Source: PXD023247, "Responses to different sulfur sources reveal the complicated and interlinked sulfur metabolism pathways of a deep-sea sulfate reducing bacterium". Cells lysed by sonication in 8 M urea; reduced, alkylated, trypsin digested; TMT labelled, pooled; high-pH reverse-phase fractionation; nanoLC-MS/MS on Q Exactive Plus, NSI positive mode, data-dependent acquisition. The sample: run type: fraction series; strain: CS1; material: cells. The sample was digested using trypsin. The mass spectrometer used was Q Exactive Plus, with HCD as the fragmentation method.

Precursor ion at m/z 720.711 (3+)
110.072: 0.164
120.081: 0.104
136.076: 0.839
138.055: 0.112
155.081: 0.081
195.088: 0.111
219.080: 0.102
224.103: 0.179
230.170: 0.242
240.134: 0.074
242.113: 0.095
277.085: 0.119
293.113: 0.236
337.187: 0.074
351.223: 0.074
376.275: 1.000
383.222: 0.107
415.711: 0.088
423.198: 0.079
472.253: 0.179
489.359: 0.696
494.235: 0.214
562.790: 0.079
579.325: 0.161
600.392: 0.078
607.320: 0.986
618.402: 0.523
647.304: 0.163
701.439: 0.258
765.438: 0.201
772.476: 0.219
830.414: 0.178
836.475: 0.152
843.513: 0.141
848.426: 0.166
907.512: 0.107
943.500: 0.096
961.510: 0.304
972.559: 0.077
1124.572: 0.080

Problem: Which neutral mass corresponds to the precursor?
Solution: A neutral mass of 2159.111 Da follows from (m/z − 1.00728) × 3.

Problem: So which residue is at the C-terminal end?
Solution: Residue: lysine (K).

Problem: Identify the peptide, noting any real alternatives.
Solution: HGIDALPGSLYEAAM(ox)ELK(tmt) (0.99)

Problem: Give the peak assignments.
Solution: 110.072 = immonium H, 136.076 = immonium Y, 155.081 = PG internal, 195.088 = b2, 219.080 = AM(ox) internal, 224.103 = PGS-H2O internal, 230.170 = intact tag, 242.113 = PGS internal, 277.085 = M(ox)E internal, 293.113 = YE internal, 351.223 = y4-CH4SO 2+, 376.275 = y1, 383.222 = y4 2+, 415.711 = b9-H2O 2+, 423.198 = b4, 472.253 = b10-H2O 2+, 489.359 = y2, 494.235 = b5, 562.790 = b11 2+, 579.325 = a6, 600.392 = y3-H2O, 607.320 = b6, 618.402 = y3, 647.304 = PGSLYE internal, 701.439 = y4-CH4SO, 765.438 = y4, 772.476 = y5-CH4SO, 830.414 = b9-H2O, 836.475 = y5, 843.513 = y6-CH4SO, 848.426 = b9, 907.512 = y6, 943.500 = b10-H2O, 961.510 = b10, 972.559 = y7-CH4SO, 1124.572 = b11

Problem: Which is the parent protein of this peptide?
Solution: Glutamine synthetase (DQK91_03950, A0A6P1ZJN8), residues 387 to 404; number of other genes with the same peptide: 1.